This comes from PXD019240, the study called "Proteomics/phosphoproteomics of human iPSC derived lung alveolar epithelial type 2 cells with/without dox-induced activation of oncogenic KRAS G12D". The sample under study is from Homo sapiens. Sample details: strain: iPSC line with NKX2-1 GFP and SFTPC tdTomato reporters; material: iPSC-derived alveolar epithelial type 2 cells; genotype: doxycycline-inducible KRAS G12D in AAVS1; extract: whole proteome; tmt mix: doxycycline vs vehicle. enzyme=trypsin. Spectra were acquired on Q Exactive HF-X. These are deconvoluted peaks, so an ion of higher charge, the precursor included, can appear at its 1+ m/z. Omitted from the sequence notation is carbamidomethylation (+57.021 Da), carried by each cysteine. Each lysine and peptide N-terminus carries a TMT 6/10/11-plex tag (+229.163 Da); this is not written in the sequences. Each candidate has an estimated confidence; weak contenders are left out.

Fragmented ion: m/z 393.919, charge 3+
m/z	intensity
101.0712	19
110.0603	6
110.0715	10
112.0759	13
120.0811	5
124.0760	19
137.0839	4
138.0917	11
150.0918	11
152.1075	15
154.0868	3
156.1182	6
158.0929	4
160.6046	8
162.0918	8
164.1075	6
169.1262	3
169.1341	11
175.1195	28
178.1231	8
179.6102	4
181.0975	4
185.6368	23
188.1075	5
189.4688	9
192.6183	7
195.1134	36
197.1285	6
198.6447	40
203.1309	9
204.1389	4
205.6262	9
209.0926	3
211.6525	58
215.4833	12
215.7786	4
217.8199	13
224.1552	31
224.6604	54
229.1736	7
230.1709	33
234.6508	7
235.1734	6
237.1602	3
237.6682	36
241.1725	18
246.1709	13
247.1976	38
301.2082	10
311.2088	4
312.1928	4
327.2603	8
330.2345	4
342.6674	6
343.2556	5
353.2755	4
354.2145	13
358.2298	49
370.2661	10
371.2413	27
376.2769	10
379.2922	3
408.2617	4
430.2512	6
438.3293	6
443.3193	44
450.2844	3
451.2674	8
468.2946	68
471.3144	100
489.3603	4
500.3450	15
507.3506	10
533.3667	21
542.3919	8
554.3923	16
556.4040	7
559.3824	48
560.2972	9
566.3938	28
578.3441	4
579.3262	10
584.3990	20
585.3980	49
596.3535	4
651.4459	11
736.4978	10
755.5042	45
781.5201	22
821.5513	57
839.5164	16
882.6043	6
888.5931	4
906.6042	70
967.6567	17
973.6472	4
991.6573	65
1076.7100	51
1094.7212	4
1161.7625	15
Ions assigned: 175.1195 is y1 +R, 371.2413 is y3 +PV, 468.2946 is y4 +P, 234.6508 is y4^2, 596.3535 is y5 +Q, 301.2082 is b1 +A, 358.2298 is b2 +G, 471.3144 is b3 +L, 584.3990 is b4 +L, 158.0929 is y1-NH3, 354.2145 is y3-NH3, 450.2844 is y4-H2O, 451.2674 is y4-NH3, 579.3262 is y5-NH3, 566.3938 is b4-H2O, 330.2345 is a2, 443.3193 is a3, 556.4040 is a4, 101.0712 is Imm-Q, 230.1709 is whole tag
Peptide: AGLLQPPVR - confident
Mods: only the fixed ones; Molecular formula: C51[13C]4H95N14[15N]O13; Explained intensity: 28%; Taxon: Homo sapiens; Observed mass: 1178.735 Da; Stretches of unproven order: P7-V8